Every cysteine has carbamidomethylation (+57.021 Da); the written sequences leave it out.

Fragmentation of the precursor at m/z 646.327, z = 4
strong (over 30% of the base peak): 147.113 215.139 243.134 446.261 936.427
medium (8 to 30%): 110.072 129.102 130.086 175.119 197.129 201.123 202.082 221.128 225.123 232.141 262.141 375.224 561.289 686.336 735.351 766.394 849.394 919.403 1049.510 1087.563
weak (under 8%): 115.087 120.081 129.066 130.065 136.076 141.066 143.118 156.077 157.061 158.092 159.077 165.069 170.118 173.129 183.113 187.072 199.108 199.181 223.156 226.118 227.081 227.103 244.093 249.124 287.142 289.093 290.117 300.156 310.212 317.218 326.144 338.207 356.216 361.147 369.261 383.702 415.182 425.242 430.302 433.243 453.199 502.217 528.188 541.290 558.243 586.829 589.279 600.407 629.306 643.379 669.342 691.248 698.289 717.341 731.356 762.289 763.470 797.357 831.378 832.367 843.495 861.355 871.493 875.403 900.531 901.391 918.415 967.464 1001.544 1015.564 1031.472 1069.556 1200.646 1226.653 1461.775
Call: VLRPPGGGHTDIFGGEPEPQQTHR
Probability correct: 0.90
Other possibilities: none close
Mods: none | Molecular formula: C112H172N36O35 | Intensity explained: 15% | Bond coverage: 9 of 23 | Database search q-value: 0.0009 | Order not shown by the fragments: V1-R3, P4-H9, T10-D11, F13-G15, E16-E18, Q21-H23
Peaks accounted for: imm H (110.072), imm F (120.081), y1-NH3 (158.092), y1 (175.119), y4-H2O^2 (262.141), b3 (369.261), y6^2 (383.702), y4 (541.290), y5 (669.342), y6 (766.394), a9 (843.495), b9 (871.493), b11-H2O (1069.556), b11 (1087.563), b12 (1200.646), b15 (1461.775)

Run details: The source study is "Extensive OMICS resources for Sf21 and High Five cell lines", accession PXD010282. Organisms in this study: Spodoptera frugiperda and Trichoplusia ni. Sample details: strain: Sf21; material: cells; extract: tryptic peptides, high pH reversed-phase prefractionated; method: MaxQuant Andromeda peak list, HCD FTMS. The proteins underwent trypsin digestion. These are deconvoluted peaks, so an ion of higher charge, the precursor included, can appear at its 1+ m/z.